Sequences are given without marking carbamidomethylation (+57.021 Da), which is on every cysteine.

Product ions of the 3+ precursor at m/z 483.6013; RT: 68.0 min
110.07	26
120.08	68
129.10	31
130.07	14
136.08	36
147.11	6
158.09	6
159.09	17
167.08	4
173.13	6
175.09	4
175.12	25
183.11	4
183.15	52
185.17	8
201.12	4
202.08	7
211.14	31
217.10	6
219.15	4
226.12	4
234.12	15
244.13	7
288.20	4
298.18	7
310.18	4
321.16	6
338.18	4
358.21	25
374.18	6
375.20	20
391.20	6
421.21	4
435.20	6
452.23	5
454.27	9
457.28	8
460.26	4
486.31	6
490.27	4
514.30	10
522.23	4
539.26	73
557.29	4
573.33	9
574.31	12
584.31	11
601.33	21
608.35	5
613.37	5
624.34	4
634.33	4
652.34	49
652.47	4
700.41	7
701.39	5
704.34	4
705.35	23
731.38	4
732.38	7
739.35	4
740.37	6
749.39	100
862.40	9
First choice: DKPIFVPLSNYR (0.98)
Mods: none
Calculated mass: 1447.7823 Da
Mass error: -0.2 ppm
Intensity explained: 69%
Source protein: Napsin-A (NAPSA, O96009)
Protein positions: 63-74
Species: Homo sapiens
Precursor neutral mass: 1447.782 Da
Cleavage: one end was not made by the enzyme
Order not fixed by the main ion series: D1-K2, P3-I4
Peak labels: y1+ +R (175.12), y2+ +Y (338.18), y3+ +N (452.23), y4+ +S (539.26), y5+ +L (652.34), y6+ +P (749.39), y6++ (375.20), b2+ +DK (244.13), b4+ +PI (454.27), b5+ +F (601.33), b6+ +V (700.41), y1-NH3+ (158.09), y2-NH3+ (321.16), y3-NH3+ (435.20), y4-NH3+ (522.23), y5-H2O+ (634.33), y6-H2O+ (731.38), b2-H2O+ (226.12), b5-NH3+ (584.31), internal LS-CO (173.13), internal LS-H2O (183.11), internal PI-CO (183.15), internal LS (201.12), internal SN (202.08), internal PI (211.14), internal PLS (298.18), internal PIF (358.21), internal PIFV (457.28), internal KPIF (486.31), imm F (120.08), imm Y (136.08)

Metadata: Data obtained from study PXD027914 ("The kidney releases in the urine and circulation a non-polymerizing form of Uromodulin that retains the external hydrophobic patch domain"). The origin of the sample is Homo sapiens. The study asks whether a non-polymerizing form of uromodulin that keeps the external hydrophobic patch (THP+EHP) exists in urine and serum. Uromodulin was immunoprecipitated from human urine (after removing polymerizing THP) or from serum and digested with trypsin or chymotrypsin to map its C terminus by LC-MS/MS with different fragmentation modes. The sample: material: urine; method: Orbitrap Exploris 480, FAIMS 3 compensation voltages, 180 min gradient. Digested with trypsin. The experiment used HCD for fragmentation.